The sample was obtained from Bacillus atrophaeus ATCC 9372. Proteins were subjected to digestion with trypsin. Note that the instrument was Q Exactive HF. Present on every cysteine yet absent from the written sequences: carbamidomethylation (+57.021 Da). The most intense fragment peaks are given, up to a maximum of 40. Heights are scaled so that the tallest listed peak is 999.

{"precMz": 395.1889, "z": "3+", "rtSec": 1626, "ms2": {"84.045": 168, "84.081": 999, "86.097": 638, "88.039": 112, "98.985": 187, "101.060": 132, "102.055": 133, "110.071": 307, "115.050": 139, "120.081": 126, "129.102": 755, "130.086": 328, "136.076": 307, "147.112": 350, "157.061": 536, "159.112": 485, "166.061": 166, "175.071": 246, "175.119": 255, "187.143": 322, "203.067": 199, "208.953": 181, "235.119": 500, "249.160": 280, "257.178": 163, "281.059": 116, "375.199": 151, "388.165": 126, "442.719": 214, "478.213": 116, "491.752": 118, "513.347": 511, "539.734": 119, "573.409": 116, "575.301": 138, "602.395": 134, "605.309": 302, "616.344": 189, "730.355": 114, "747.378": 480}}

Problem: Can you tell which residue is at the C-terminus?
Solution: Arginine (R).

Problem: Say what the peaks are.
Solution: 175.119: y1 | 375.199: y3 | 616.344: y5 | 747.378: y6 | 442.719: y7++ | 203.067: b2 | 730.355: y6-NH3 | 175.071: a2 | 84.045: immonium E-H2O | 86.097: immonium L/I | 88.039: immonium D | 102.055: immonium E | 110.071: immonium H

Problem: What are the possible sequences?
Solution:
#1 SDPHMIQAER: 99%

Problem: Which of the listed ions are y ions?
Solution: y1, y3, y5, y6 and y7.

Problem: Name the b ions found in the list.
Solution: b2.

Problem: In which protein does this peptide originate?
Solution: Squalene-hopene cyclase (BATR1942_08330, A0ABM5LXG9), residues 106 to 115.